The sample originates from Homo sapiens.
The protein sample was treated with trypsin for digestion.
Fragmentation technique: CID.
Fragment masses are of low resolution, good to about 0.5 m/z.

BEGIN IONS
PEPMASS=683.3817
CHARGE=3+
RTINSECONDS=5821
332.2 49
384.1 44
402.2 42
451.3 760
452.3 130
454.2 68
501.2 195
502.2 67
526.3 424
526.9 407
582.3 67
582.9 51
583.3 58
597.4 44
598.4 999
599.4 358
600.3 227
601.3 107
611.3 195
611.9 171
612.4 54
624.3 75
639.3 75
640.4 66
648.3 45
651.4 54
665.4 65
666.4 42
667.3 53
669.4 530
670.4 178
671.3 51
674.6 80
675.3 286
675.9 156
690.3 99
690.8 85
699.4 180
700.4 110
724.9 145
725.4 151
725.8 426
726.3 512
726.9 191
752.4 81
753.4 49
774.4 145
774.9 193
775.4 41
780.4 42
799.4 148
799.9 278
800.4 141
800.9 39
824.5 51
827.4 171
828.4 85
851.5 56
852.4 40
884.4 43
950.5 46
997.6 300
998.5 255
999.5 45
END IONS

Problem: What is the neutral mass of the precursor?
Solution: (m/z − 1.00728) × 3 = 2047.123 Da.

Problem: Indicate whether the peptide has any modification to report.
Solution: Yes, namely a TMTpro tag on K17.

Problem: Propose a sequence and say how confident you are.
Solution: DQSAVVVQGLPEGVAFK[TMTpro]
Est. probability: 99%
Alternatives: nothing close

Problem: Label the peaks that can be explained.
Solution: 451.3 y1; 598.4 y2; 669.4 y3; 526.3 y7^2+; 582.9 y8^2+; 611.3 y9^2+; 675.3 y10^2+; 724.9 y11^2+; 774.9 y12^2+; 402.2 b4; 501.2 b5; 699.4 b7; 827.4 b8; 884.4 b9; 997.6 b10; 690.3 b14^2+; 726.3 b15^2+; 799.9 b16^2+; 651.4 y3-H2O; 384.1 b4-H2O; 582.3 b6-H2O; 452.3 y1 isotope; 502.2 b5 isotope; 599.4 y2 isotope; 670.4 y3 isotope; 828.4 b8 isotope

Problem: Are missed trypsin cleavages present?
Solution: Count: 0.